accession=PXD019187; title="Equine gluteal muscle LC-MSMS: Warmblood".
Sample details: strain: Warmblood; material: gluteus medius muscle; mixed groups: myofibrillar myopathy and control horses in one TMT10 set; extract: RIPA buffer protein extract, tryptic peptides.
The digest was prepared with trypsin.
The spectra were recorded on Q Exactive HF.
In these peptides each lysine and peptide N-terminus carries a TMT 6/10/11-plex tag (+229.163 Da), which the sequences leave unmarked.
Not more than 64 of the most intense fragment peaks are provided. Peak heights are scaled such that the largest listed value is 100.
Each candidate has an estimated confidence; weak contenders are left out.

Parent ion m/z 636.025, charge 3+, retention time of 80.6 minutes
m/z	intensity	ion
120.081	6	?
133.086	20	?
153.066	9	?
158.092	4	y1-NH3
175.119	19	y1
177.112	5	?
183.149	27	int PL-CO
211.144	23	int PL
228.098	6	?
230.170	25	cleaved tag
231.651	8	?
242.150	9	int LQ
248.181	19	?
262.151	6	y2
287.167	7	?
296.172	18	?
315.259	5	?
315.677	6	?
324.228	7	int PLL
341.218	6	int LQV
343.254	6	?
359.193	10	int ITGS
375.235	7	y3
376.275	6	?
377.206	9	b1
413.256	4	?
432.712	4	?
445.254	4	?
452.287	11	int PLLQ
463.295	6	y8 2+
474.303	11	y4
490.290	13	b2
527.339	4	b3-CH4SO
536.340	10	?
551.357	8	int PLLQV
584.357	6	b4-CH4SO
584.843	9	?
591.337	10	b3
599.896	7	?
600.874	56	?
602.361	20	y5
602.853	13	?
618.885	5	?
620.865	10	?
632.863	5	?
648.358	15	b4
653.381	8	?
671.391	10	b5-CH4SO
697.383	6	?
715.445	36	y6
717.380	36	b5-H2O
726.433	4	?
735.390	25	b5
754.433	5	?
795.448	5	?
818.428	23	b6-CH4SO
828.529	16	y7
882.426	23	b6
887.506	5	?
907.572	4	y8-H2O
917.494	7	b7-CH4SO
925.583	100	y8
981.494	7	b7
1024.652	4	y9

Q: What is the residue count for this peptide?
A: 15 residues.

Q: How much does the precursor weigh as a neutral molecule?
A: 1905.053 Da [(m/z − 1.00728) × 3].

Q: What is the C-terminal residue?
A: That is arginine (R).

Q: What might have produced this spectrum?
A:
1. M(ox)ITGSM(ox)VPLLQVISR	confident

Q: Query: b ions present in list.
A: b1, b2, b3, b4, b5, b6 and b7.

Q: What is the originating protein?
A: Ubiquitin-protein ligase E3C (UBE3C, A0A9L0R0X9), residues 471 to 485.